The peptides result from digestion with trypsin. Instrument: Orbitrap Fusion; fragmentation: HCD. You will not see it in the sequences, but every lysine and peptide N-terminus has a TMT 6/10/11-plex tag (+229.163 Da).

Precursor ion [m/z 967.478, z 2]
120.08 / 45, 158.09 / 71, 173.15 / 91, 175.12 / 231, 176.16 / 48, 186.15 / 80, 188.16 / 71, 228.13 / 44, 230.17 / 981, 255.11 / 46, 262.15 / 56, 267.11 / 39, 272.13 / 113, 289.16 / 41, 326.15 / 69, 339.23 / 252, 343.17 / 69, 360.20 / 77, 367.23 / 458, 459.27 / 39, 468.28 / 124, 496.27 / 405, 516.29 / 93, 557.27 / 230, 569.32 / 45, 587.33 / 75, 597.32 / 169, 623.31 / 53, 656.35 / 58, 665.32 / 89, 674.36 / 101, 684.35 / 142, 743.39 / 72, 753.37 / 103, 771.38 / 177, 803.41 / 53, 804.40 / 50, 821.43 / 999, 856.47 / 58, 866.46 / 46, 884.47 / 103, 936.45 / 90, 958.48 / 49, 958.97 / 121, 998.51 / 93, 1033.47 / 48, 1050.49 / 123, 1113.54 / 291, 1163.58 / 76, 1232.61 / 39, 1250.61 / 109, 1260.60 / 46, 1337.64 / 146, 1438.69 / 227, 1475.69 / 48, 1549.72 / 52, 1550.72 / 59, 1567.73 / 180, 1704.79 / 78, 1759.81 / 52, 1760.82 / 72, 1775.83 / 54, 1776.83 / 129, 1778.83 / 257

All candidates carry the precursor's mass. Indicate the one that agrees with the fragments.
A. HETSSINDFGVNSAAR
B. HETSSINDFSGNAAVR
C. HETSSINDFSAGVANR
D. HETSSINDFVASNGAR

Answer: C
Matches among the b and y ions: 20 for A, 21 for B, 26 for C and 20 for D.

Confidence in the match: 0.99
Annotation: y8 (821.43), intact tag (230.17), b1 (367.23), b2 (496.27), b8 (1113.54), a1 (339.23), y1 (175.12), b8++ (557.27), y14 (1438.69), y15 (1567.73), b5 (771.38), b3 (597.32), y13 (1337.64), b4 (684.35), a2 (468.28), y10 (1050.49), prec-NH3++ (958.97), y2-NH3 (272.13), y12 (1250.61), b6 (884.47), b5-H2O (753.37), y7 (674.36), y5 (516.29), b7 (998.51), y9 (936.45), b10-H2O++ (665.32), y3 (360.20), y11 (1163.58), y6 (587.33), a5 (743.39), y1-NH3 (158.09), y3-NH3 (343.17), y15-H2O M+1 (1550.72), a4 (656.35), a6 (856.47), y8-H2O (803.41), y15-H2O (1549.72), y8-NH3 (804.40), prec-H2O++ (958.48), y10-NH3 (1033.47), b12 (1475.69), b6-H2O (866.46), b9 (1260.60), F immonium (120.08), a3 (569.32), int. IN (228.13), y2 (289.16), y12-H2O (1232.61), y4 (459.27)